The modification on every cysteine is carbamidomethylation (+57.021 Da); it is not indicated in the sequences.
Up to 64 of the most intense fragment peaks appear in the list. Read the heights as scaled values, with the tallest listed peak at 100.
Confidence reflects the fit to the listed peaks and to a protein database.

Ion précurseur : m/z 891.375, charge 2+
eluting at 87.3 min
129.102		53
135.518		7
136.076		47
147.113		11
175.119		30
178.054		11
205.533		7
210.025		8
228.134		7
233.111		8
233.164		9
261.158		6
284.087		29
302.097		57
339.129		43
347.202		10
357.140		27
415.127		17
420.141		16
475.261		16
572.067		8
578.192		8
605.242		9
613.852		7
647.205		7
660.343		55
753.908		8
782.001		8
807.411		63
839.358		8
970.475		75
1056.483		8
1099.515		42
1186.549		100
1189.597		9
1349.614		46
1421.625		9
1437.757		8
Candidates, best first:
1. EGDMYSEYFGQQTAR, probability 99%
Calculated mass: 1780.7363 Da; Matched intensity: 66%; Cleavages seen: 10 of 14; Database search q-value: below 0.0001; Measured neutral mass: 1780.735 Da
Fragment matches: y1 = 175.119, y3 = 347.202, y4 = 475.261, y6 = 660.343, y7 = 807.411, y8 = 970.475, y9 = 1099.515, y10 = 1186.549, y11 = 1349.614, b3 = 302.097, b3-H2O = 284.087, b4-H2O = 415.127, b5-H2O = 578.192, Y immonium = 136.076

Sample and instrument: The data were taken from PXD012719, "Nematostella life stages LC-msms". Sample: Nematostella vectensis. Proteolysis was carried out with trypsin. The instrument was Q Exactive, and the fragmentation method was HCD.